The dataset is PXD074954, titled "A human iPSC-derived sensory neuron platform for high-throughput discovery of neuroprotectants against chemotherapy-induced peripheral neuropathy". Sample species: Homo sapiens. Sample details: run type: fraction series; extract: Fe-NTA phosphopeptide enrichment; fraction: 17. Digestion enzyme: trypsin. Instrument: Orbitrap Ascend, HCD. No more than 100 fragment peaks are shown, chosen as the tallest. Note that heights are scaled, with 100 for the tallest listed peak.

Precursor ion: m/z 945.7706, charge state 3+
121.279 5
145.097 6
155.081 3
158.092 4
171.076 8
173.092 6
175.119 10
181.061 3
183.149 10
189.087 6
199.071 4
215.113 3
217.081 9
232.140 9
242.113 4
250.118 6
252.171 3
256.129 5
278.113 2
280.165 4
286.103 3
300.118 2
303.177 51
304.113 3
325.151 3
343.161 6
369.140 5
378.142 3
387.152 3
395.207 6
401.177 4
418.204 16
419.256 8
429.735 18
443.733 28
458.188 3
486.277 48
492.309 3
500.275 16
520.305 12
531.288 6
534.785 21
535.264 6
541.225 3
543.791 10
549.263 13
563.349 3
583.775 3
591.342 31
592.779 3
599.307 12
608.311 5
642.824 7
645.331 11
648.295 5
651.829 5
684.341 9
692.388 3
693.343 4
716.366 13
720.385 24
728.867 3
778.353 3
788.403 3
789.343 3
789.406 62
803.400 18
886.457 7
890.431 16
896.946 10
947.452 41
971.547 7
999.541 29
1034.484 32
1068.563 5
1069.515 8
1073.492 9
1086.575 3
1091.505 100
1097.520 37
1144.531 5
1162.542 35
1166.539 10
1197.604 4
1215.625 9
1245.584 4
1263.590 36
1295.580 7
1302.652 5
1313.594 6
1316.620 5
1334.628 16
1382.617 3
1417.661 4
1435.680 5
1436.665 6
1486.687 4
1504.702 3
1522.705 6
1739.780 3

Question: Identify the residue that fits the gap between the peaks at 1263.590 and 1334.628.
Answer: Observed difference: 71.038. Matching residue: alanine (A). Residue mass: 71.037.

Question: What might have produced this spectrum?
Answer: [+304.2071]-NTAES[+79.9663]PISESTATAGSGSSANLDAGR (99%)

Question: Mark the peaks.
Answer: 145.10 TA-CO internal, 155.08 TA-H2O internal, 158.09 y1-NH3, 171.08 ST-H2O internal, 173.09 TA internal, 175.12 y1, 189.09 ST internal, 199.07 SE-H2O internal, 215.11 y2-NH3, 217.08 SE internal, 232.14 y2, 286.10 SES-H2O internal, 303.18 y3, 304.11 SES internal, 343.16 NLD internal, 378.14 S[+79.9663]PI internal, 401.18 y4-NH3, 418.20 y4, 419.26 b1, 492.31 a2, 520.31 b2, 531.29 y5, 563.35 a3, 591.34 b3, 645.33 y6, 692.39 a4, 716.37 y7, 720.39 b4, 789.41 b5-H3PO4, 803.40 y8, 886.46 b6-H3PO4, 890.43 y9, 947.45 y10, 999.54 b7-H3PO4, 1034.48 y11, 1073.49 y12-H2O, 1086.58 b8-H3PO4, 1091.51 y12, 1097.52 b7, 1144.53 y13-H2O, 1162.54 y13, 1166.54 b8-H2O, 1215.63 b9-H3PO4, 1245.58 y14-H2O, 1263.59 y14, 1295.58 b9-H2O, 1302.65 b10-H3PO4, 1313.59 b9, 1316.62 y15-H2O, 1334.63 y15, 1382.62 b10-H2O, 1417.66 y16-H2O, 1435.68 y16, 1504.70 y17-H2O, 1522.71 y17

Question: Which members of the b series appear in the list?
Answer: b1, b2, b3, b4, b7 and b9.